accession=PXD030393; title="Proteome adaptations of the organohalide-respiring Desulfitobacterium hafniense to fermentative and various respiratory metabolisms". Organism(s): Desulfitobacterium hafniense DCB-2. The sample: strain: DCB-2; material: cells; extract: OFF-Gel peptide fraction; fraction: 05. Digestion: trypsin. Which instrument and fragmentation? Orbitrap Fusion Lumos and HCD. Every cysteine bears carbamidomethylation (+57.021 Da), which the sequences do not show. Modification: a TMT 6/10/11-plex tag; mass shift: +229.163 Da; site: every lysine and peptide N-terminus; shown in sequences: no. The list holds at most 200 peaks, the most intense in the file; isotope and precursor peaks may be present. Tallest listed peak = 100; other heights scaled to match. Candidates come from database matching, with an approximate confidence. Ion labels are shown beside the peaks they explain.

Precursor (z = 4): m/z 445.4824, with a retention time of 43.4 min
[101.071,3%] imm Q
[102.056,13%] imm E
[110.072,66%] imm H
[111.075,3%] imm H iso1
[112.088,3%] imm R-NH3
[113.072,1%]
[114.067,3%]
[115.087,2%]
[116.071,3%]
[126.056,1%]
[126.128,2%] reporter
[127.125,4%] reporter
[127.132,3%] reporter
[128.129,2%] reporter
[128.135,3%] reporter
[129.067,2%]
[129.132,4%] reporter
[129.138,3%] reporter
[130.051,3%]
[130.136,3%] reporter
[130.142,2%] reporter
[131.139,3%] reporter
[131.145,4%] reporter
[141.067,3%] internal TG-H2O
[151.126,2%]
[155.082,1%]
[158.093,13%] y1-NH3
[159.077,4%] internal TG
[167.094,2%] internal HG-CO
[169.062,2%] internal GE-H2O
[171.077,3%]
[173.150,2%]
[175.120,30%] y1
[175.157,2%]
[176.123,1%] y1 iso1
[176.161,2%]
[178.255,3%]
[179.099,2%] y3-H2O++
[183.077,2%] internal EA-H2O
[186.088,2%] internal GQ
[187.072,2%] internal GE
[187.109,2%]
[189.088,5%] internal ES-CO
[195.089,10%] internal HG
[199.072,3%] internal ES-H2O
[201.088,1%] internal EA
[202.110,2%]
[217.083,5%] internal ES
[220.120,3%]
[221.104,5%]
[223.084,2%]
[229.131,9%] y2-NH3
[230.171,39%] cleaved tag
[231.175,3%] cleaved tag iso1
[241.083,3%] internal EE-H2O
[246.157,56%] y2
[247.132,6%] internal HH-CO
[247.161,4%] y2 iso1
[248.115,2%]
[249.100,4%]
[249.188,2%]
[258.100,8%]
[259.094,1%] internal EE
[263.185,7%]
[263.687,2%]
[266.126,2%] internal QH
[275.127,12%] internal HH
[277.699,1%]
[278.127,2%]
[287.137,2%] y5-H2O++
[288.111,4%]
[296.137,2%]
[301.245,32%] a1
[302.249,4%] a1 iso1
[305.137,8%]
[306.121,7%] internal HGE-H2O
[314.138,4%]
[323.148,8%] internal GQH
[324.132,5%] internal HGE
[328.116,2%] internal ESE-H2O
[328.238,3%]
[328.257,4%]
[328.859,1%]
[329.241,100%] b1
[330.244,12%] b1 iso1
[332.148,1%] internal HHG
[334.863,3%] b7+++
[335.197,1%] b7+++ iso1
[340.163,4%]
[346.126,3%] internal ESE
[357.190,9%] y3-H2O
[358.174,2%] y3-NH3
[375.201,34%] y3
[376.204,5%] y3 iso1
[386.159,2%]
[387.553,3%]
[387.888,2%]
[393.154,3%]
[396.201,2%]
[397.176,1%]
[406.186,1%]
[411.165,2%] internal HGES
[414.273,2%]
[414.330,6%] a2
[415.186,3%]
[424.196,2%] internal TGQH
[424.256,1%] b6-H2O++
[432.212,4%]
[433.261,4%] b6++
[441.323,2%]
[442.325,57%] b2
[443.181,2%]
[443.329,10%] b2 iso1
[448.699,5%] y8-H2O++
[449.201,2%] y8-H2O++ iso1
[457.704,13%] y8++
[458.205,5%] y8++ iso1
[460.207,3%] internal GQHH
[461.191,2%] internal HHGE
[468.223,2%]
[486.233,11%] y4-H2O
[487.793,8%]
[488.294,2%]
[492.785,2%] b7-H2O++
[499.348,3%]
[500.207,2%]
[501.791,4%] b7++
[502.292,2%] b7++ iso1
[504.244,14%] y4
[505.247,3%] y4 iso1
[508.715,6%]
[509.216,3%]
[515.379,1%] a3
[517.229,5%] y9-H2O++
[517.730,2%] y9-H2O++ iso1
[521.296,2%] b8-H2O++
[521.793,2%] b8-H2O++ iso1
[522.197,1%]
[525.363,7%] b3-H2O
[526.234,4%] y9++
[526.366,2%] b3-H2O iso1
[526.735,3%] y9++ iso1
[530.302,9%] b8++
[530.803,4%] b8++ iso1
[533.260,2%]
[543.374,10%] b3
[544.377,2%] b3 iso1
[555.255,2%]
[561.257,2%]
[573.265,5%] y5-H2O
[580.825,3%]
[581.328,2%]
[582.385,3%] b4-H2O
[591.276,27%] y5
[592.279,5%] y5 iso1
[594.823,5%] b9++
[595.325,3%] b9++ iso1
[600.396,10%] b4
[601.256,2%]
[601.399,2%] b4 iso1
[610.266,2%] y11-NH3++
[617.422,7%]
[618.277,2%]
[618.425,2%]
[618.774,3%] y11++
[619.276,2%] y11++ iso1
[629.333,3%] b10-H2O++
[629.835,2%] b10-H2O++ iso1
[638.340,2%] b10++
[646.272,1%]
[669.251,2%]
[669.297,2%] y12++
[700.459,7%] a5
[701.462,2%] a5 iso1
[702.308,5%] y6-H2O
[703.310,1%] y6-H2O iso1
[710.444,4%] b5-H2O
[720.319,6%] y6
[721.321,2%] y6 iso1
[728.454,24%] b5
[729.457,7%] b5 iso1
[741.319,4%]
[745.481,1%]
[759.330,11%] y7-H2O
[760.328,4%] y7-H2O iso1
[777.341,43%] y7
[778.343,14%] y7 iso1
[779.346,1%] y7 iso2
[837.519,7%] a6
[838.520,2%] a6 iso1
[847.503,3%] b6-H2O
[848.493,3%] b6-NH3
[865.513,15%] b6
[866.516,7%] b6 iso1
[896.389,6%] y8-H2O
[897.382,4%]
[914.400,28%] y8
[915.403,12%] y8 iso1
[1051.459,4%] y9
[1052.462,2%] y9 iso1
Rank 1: VLTGQHHGESEEAR [confident]
Chemical formula: C71[13C]4H120N23[15N]O26; Calculated monoisotopic mass: 1777.8910 Da; Error: +5.3 ppm; Share of listed intensity explained: 85%; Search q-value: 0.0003; Protein match: Anaerobic ribonucleoside-triphosphate reductase (Dhaf_0351, B8G1P5); Neutral mass: 1777.900 Da; Peptide ends: one end was not made by the enzyme